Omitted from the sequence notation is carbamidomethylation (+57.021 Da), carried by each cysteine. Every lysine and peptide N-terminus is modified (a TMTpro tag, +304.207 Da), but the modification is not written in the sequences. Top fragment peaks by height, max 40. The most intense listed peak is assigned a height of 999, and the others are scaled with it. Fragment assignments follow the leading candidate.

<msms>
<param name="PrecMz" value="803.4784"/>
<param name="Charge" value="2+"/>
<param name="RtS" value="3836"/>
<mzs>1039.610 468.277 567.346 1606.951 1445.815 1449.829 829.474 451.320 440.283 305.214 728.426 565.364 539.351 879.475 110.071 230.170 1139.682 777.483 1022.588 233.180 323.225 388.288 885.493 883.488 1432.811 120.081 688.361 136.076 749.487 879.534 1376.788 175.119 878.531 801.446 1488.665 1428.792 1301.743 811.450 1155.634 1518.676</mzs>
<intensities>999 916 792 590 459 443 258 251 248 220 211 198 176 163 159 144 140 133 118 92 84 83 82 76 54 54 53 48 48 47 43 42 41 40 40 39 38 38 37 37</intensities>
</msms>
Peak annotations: 451.32 = y1+ +K | 565.36 = y2+ +N | 728.43 = y3+ +Y | 829.47 = y4+ +T | 1039.61 = y6+ +PL | 468.28 = b1+ +Y | 567.35 = b2+ +V | 777.48 = b4+ +PL | 878.53 = b5+ +T | 1155.63 = b7+ +YN | 1022.59 = y6-NH3+ | 440.28 = a1+ | 539.35 = a2+ | 749.49 = a4+ | 136.08 = imm(Y) | 305.21 = intact tag
Peptide matches:
1) YVPLTYNK: confident, 99%
Calculated monoisotopic mass: 1604.9423 Da
Explained intensity: 61%
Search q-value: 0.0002
From protein: Sodium- and chloride-dependent taurine transporter (Slc6a6, P31643)
Residues: 527-534
Neutral mass: 1604.942 Da
Stretches of unproven order: P3-L4

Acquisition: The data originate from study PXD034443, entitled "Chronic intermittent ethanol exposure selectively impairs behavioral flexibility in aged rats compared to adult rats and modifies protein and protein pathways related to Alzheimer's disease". This sample is of Rattus norvegicus origin. Sample conditions: material: hippocampus; time: young adult (8 weeks old at start); tmt mix: ethanol gavage and water gavage rats; fraction: 17. The protein sample was treated with trypsin for digestion. Instrument for these spectra: Q Exactive HF.